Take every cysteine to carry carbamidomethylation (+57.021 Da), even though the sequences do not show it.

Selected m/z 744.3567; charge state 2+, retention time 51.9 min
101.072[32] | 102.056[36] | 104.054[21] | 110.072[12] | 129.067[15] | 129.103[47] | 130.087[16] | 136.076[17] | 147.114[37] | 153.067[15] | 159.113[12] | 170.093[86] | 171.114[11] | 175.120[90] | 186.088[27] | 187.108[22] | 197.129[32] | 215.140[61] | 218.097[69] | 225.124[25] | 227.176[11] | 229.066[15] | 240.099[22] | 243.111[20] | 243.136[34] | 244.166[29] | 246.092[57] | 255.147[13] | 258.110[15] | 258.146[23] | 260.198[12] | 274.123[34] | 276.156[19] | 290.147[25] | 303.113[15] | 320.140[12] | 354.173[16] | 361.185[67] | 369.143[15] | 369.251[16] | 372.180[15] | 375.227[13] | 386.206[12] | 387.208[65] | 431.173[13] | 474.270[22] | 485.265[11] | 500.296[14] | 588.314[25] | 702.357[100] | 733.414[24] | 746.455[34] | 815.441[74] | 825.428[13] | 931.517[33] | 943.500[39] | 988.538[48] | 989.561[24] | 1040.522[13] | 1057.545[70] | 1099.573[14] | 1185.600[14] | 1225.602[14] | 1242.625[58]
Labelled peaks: y1 +R = 175.120, y2 +D = 290.147, y3 +A = 361.185, y4 +I = 474.270, y5 +N = 588.314, y6 +N = 702.357, y7 +I = 815.441, y8 +Q = 943.500, y9 +N = 1057.545, y10 +Q = 1185.600, y11 +G = 1242.625, b2 +NM = 246.092, b3 +G = 303.113, b4 +Q = 431.173, y9-NH3 = 1040.522, y11-NH3 = 1225.602, b2-NH3 = 229.066, a2 = 218.097, internal GQ = 186.088, internal QN = 243.111, Q immonium = 101.072, M immonium = 104.054
Best match: NMGQNQINNIADR - 99%
PTMs: none
Elemental formula: C58H98N22O22S
Theoretical neutral mass: 1486.6947 Da
Error: +2.8 ppm
Cleavages seen: 11 of 12
From protein: Presequence protease, mitochondrial (CYM1, Q5A301)
Location: 714-726
Protein's organism: Candida albicans
Stretches of unproven order: N1-M2

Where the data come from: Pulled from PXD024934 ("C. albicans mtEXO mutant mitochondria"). The sample originates from Candida albicans. The protease used was trypsin. Instrument: LTQ Orbitrap Elite (fragmentation by HCD).